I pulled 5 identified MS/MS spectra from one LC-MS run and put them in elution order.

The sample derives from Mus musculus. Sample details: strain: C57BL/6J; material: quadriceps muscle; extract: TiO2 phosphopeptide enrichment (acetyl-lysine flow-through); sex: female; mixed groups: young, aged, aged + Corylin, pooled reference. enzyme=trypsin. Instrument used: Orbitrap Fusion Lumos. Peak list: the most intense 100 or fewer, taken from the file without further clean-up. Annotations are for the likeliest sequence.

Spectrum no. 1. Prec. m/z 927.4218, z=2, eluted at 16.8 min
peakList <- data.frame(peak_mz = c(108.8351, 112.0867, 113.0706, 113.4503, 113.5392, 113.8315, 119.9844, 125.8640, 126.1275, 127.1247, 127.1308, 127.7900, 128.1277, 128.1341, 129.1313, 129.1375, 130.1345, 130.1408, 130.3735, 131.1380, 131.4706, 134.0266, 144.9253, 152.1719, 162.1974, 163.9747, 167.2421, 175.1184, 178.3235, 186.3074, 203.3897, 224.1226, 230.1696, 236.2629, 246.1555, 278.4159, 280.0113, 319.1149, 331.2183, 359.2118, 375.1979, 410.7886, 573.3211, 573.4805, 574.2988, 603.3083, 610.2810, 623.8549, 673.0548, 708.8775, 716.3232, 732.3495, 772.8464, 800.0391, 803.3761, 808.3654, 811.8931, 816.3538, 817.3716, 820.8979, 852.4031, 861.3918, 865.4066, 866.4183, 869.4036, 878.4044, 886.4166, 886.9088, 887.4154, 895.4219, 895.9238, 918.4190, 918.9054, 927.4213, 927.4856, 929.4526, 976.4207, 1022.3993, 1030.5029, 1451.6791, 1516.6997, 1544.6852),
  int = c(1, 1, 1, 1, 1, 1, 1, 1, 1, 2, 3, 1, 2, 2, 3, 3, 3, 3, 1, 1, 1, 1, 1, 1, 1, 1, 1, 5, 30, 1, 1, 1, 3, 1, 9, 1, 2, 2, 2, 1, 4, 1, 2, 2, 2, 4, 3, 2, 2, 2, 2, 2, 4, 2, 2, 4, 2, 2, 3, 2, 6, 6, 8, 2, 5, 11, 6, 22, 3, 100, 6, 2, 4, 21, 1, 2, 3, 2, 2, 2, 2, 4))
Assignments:
- 175.1184: y(1)+ +R
- 246.1555: y(2)+ +A
- 375.1979: y(3)+ +E
- 603.3083: y(5)+ +VE
- 732.3495: y(6)+ +E
- 861.3918: y(7)+ +E
- 976.4207: y(8)+ +D
- 610.2810: y(10)++ +SR
- 359.2118: b(1)+ +[+229.1629]-E
- 929.4526: b(6)-CH4SO+
- 1544.6852: b(11)-CH4SO+
- 331.2183: a(1)+
- 895.4219: parent-CH4SO++
- 918.4190: parent-H2O++
- 918.9054: parent-NH3++
- 927.4213: parent++
- 112.0867: imm(R-NH3)
- 230.1696: whole tag
- 126.1275: reporter
- 127.1247: reporter
- 127.1308: reporter
- 128.1277: reporter
- 128.1341: reporter
- 129.1313: reporter
- 129.1375: reporter
- 130.1345: reporter
- 130.1408: reporter
- 131.1380: reporter
- 895.9238: parent-CH4SO++ iso1
Top candidate: [+229.1629]-EM[+15.9949]ESRDEEVEEAR
Confidence: 0.90
Lower-ranked matches: none in contention
Monoisotopic mass: 1852.8312 Da

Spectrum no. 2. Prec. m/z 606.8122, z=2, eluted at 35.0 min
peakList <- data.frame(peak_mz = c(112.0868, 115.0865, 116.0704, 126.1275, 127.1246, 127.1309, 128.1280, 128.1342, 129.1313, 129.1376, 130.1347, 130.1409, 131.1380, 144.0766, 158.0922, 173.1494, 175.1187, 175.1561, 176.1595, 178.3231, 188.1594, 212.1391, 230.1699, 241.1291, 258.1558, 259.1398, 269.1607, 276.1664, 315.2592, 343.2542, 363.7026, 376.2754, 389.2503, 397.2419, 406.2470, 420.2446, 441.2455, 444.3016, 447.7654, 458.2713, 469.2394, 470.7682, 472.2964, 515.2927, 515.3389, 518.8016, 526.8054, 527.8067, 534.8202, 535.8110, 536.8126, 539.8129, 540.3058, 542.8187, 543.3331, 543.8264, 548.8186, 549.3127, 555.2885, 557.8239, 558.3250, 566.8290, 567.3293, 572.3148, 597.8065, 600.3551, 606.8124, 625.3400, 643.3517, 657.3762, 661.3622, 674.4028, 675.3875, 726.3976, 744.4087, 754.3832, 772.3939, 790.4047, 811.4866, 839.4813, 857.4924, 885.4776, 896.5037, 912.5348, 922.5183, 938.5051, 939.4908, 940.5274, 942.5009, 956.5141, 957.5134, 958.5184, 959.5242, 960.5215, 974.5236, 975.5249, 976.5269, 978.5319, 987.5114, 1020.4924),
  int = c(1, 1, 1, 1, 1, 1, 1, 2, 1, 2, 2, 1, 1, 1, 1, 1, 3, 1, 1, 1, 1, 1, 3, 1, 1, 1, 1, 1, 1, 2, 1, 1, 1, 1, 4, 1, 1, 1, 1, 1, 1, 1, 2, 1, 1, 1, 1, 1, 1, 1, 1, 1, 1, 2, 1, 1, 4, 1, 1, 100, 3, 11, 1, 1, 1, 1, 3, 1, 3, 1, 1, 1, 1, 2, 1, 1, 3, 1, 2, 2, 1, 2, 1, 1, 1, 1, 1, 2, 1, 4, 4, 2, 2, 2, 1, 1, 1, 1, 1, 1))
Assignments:
- 175.1187: y(1)+ +R
- 276.1664: y(2)+ +T
- 389.2503: y(3)+ +L
- 343.2542: b(1)+ +[+229.1629]-L
- 472.2964: b(2)+ +E
- 543.3331: b(3)+ +A
- 600.3551: b(4)+ +G
- 657.3762: b(5)+ +G
- 158.0922: y(1)-NH3+
- 258.1558: y(2)-H2O+
- 259.1398: y(2)-NH3+
- 458.2713: y(4)-H3PO4+
- 515.2927: y(5)-H3PO4+
- 572.3148: y(6)-H3PO4+
- 643.3517: y(7)-H3PO4+
- 772.3939: y(8)-H3PO4+
- 726.3976: b(6)-H3PO4+
- 839.4813: b(7)-H3PO4+
- 940.5274: b(8)-H3PO4+
- 1020.4924: b(8)-H2O+
- 315.2592: a(1)+
- 444.3016: a(2)+
- 515.3389: a(3)+
- 557.8239: parent-H3PO4++
- 597.8065: parent-H2O++
- 606.8124: parent++
- 112.0868: imm(R-NH3)
- 230.1699: whole tag
- 126.1275: reporter
- 127.1246: reporter
- 127.1309: reporter
- 128.1280: reporter
- 128.1342: reporter
- 129.1313: reporter
- 129.1376: reporter
- 130.1347: reporter
- 130.1409: reporter
- 131.1380: reporter
- 558.3250: parent-H3PO4++ iso1
Top candidate: [+229.1629]-LEAGGS[+79.9663]LTR
Confidence: 0.99
Lower-ranked matches: none in contention
Monoisotopic mass: 1211.6114 Da

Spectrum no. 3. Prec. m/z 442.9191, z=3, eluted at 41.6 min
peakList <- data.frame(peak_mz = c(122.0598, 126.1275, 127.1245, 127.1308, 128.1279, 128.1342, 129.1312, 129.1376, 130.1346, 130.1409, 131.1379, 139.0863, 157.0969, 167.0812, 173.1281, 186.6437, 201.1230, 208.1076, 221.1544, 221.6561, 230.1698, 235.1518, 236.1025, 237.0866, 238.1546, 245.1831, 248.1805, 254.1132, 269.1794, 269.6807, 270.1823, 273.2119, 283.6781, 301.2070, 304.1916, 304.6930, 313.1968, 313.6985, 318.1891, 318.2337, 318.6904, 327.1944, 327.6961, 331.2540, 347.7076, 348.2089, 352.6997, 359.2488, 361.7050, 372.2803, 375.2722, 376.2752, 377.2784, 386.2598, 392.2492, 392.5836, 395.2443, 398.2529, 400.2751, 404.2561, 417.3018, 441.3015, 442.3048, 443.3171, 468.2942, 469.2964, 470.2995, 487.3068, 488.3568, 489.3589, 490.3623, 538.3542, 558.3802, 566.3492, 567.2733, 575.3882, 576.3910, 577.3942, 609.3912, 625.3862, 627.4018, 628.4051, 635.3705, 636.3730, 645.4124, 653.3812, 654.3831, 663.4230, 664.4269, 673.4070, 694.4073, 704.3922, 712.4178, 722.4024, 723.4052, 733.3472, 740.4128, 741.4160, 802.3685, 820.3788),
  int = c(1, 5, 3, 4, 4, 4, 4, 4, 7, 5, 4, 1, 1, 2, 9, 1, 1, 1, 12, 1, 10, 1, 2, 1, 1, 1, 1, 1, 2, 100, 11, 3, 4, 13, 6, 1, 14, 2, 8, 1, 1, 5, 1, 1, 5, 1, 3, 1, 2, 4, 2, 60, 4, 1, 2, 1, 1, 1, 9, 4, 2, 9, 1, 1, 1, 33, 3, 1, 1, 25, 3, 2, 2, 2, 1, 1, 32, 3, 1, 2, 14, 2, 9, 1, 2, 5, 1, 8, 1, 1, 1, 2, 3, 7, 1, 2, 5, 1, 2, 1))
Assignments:
- 376.2752: y(1)+ +K[+229.1629]
- 489.3589: y(2)+ +L
- 245.1831: y(2)++
- 576.3910: y(3)+ +S
- 663.4230: y(4)+ +S
- 301.2070: b(1)+ +[+229.1629]-A
- 400.2751: b(2)+ +V
- 567.2733: b(3)+ +S[+79.9663]
- 359.2488: y(1)-NH3+
- 558.3802: y(3)-H2O+
- 645.4124: y(4)-H2O+
- 469.2964: b(3)-H3PO4+
- 566.3492: b(4)-H3PO4+
- 653.3812: b(5)-H3PO4+
- 733.3472: b(5)-H2O+
- 740.4128: b(6)-H3PO4+
- 820.3788: b(6)-H2O+
- 273.2119: a(1)+
- 372.2803: a(2)+
- 173.1281: internal SL-CO
- 201.1230: internal SL
- 230.1698: whole tag
- 126.1275: reporter
- 127.1245: reporter
- 127.1308: reporter
- 128.1279: reporter
- 128.1342: reporter
- 129.1312: reporter
- 129.1376: reporter
- 130.1346: reporter
- 130.1409: reporter
- 131.1379: reporter
- 377.2784: y(1)+ iso1
- 470.2995: b(3)-H3PO4+ iso1
- 490.3623: y(2)+ iso1
- 577.3942: y(3)+ iso1
- 654.3831: b(5)-H3PO4+ iso1
- 664.4269: y(4)+ iso1
- 741.4160: b(6)-H3PO4+ iso1
Top candidate: [+229.1629]-AVS[+79.9663]PSSLK[+229.1629]
Confidence: 0.99
Lower-ranked matches: none in contention
Monoisotopic mass: 1325.7362 Da

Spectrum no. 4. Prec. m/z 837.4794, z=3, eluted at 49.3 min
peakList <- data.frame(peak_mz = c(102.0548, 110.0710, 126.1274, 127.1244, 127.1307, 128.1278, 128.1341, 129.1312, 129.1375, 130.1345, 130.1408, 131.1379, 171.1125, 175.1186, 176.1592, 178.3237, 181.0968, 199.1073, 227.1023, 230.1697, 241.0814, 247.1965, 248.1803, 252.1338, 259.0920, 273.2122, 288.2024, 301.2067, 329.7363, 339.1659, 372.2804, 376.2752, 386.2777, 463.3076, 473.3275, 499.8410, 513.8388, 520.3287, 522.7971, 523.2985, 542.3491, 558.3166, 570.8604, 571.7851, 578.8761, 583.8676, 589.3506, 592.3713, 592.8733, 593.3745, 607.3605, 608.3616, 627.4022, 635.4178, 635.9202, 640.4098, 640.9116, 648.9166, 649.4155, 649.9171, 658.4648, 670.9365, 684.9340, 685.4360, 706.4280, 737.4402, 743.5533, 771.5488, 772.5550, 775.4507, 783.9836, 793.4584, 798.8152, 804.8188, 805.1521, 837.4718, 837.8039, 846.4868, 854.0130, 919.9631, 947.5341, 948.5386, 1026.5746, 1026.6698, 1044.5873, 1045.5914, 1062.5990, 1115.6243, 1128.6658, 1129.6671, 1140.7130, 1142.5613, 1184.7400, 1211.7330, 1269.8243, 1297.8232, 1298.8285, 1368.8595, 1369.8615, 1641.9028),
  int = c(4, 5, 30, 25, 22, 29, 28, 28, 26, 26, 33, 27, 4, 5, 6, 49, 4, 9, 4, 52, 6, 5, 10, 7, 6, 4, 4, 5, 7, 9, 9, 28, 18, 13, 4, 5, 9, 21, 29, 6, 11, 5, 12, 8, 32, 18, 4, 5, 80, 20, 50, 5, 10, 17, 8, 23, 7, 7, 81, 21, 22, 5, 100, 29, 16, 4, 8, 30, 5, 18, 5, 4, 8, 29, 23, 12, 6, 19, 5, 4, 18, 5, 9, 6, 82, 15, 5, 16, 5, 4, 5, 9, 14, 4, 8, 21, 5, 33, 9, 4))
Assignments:
- 376.2752: y(1)+ +K[+229.1629]
- 463.3076: y(2)+ +S
- 520.3287: y(3)+ +G
- 607.3605: y(4)+ +S
- 706.4280: y(5)+ +V
- 1142.5613: y(9)+
- 571.7851: y(9)++
- 301.2067: b(1)+ +[+229.1629]-A
- 658.4648: b(2)+ +K[+229.1629]
- 329.7363: b(2)++
- 771.5488: b(3)+ +I
- 386.2777: b(3)++
- 1026.6698: b(6)+ +PGT
- 513.8388: b(6)++
- 542.3491: b(7)++ +G
- 1184.7400: b(8)+ +T
- 592.8733: b(8)++
- 1297.8232: b(9)+ +L
- 649.4155: b(9)++
- 1368.8595: b(10)+ +A
- 684.9340: b(10)++
- 783.9836: b(12)++ +PT
- 589.3506: y(4)-H2O+
- 775.4507: y(6)-H3PO4+
- 846.4868: y(7)-H3PO4+
- 947.5341: y(8)-H3PO4+
- 1044.5873: y(9)-H3PO4+
- 522.7971: y(9)-H3PO4++
- 1115.6243: y(10)-H3PO4+
- 558.3166: y(10)-H3PO4++
- 1641.9028: y(16)-H3PO4+
- 583.8676: b(8)-H2O++
- 640.4098: b(9)-H2O++
- 854.0130: b(14)-H3PO4++
- 273.2122: a(1)+
- 743.5533: a(3)+
- 1269.8243: a(9)+
- 804.8188: parent-H3PO4+++
- 837.4718: parent+++
- 171.1125: internal PT-CO
- 181.0968: internal PT-H2O
- 199.1073: internal PT
- 230.1697: whole tag
- 126.1274: reporter
- 127.1244: reporter
- 127.1307: reporter
- 128.1278: reporter
- 128.1341: reporter
- 129.1312: reporter
- 129.1375: reporter
- 130.1345: reporter
- 130.1408: reporter
- 131.1379: reporter
- 523.2985: y(9)-H3PO4++ iso1
- 593.3745: b(8)++ iso1
- 608.3616: y(4)+ iso1
- 640.9116: b(9)-H2O++ iso1
- 649.9171: b(9)++ iso1
- 685.4360: b(10)++ iso1
- 772.5550: b(3)+ iso1
- 805.1521: parent-H3PO4+++ iso1
- 837.8039: parent+++ iso1
- 948.5386: y(8)-H3PO4+ iso1
- 1045.5914: y(9)-H3PO4+ iso1
- 1298.8285: b(9)+ iso1
- 1369.8615: b(10)+ iso1
Top candidate: [+229.1629]-AK[+229.1629]IPGTGTLAPTAS[+79.9663]VSGSK[+229.1629]
Confidence: 0.95
Lower-ranked matches: none in contention
Monoisotopic mass: 2509.4125 Da

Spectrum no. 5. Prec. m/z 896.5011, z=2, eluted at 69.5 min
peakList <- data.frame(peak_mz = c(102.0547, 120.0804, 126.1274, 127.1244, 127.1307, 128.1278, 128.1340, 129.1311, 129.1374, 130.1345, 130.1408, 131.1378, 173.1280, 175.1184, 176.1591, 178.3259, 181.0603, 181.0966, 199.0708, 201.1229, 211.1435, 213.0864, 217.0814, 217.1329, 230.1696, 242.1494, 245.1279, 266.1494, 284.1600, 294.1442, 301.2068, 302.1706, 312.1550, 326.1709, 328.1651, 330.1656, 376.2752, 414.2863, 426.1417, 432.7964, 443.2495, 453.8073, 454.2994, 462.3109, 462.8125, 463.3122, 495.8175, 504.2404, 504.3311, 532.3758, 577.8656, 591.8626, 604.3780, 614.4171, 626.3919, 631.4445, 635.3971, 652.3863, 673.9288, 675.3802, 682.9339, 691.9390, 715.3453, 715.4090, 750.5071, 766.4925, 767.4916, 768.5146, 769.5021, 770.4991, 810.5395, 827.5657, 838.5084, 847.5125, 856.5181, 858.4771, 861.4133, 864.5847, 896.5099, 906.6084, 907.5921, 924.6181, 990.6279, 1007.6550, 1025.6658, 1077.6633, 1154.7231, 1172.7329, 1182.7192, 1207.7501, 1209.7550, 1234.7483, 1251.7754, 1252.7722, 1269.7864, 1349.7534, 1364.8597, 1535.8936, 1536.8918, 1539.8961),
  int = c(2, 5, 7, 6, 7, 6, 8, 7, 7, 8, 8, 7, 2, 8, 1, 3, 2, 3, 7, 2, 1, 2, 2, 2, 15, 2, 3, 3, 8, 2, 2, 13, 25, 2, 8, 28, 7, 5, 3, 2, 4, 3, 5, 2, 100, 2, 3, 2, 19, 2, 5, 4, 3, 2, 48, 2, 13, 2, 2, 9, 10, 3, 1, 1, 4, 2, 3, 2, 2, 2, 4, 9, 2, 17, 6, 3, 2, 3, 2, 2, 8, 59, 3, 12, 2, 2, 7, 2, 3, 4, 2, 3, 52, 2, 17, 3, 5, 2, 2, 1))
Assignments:
- 175.1184: y(1)+ +R
- 532.3758: y(2)+ +K[+229.1629]
- 631.4445: y(3)+ +V
- 827.5657: y(5)+ +PV
- 924.6181: y(6)+ +P
- 462.8125: y(6)++
- 1349.7534: y(9)+ +PFT[+79.9663]
- 675.3802: y(9)++
- 217.0814: b(2)+ +[+42.0106]-SS
- 330.1656: b(3)+ +I
- 443.2495: b(4)+ +L
- 614.4171: y(3)-NH3+
- 810.5395: y(5)-NH3+
- 907.5921: y(6)-NH3+
- 454.2994: y(6)-NH3++
- 1007.6550: y(7)-H3PO4+
- 504.3311: y(7)-H3PO4++
- 1154.7231: y(8)-H3PO4+
- 577.8656: y(8)-H3PO4++
- 1251.7754: y(9)-H3PO4+
- 626.3919: y(9)-H3PO4++
- 1364.8597: y(10)-H3PO4+
- 682.9339: y(10)-H3PO4++
- 199.0708: b(2)-H2O+
- 312.1550: b(3)-H2O+
- 102.0547: a(1)+
- 302.1706: a(3)+
- 847.5125: parent-H3PO4++
- 173.1280: internal SI-CO
- 201.1229: internal SI
- 211.1435: internal LP
- 217.1329: internal PF-CO
- 245.1279: internal PF
- 426.1417: internal PFT[+79.9663]
- 750.5071: internal PPVVK[+229.1629]
- 120.0804: imm(F)
- 230.1696: whole tag
- 126.1274: reporter
- 127.1244: reporter
- 127.1307: reporter
- 128.1278: reporter
- 128.1340: reporter
- 129.1311: reporter
- 129.1374: reporter
- 130.1345: reporter
- 130.1408: reporter
- 131.1378: reporter
- 463.3122: y(6)++ iso1
- 1252.7722: y(9)-H3PO4+ iso1
Top candidate: [+42.0106]-SSILPFT[+79.9663]PPVVK[+229.1629]R
Confidence: 0.99
Lower-ranked matches: none in contention
Monoisotopic mass: 1790.9899 Da